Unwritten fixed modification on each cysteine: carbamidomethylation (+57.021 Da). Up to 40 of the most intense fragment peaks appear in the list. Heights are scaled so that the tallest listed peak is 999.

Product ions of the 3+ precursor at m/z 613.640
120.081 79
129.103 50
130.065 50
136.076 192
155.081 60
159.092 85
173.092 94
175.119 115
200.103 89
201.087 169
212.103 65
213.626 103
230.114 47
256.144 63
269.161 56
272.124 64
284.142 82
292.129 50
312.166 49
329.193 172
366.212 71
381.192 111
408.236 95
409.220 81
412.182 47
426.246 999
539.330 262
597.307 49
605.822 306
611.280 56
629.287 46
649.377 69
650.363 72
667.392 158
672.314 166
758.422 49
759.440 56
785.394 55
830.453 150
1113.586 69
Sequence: AEAQTQPPWYQLPPGR
Posterior probability: 0.90
Mods: none
Formula: C84H123N23O24
Calculated mass: 1837.9111 Da
Protein: Leukocyte receptor cluster member 1 (LENG1, Q96BZ8)
Protein positions: 122-137
Protein's organism: Homo sapiens
Neutral mass: 1837.898 Da
Labelled peaks: 426.246 = y4+; 605.822 = y10++; 539.330 = y5+; 136.076 = Imm-Y; 329.193 = y3+; 201.087 = b2+; 672.314 = int. PPWYQ; 667.392 = y6+; 830.453 = y7+; 175.119 = y1+; 381.192 = int. PPW; 213.626 = y4++; 408.236 = y4-H2O+; 173.092 = a2+; 200.103 = int. AQ; 159.092 = Imm-W; 284.142 = int. PW; 409.220 = y4-NH3+; 650.363 = y6-NH3+; 1113.586 = y9+; 212.103 = int. QT-H2O; 272.124 = b3+; 256.144 = int. PW-CO; 155.081 = int. PG; 611.280 = b6-H2O+; 785.394 = int. PPWYQL; 292.129 = int. YQ; 312.166 = y3-NH3+; 597.307 = y10-NH3++; 230.114 = int. QT; 629.287 = b6+

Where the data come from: The analysed material came from Homo sapiens. Frag. method: HCD.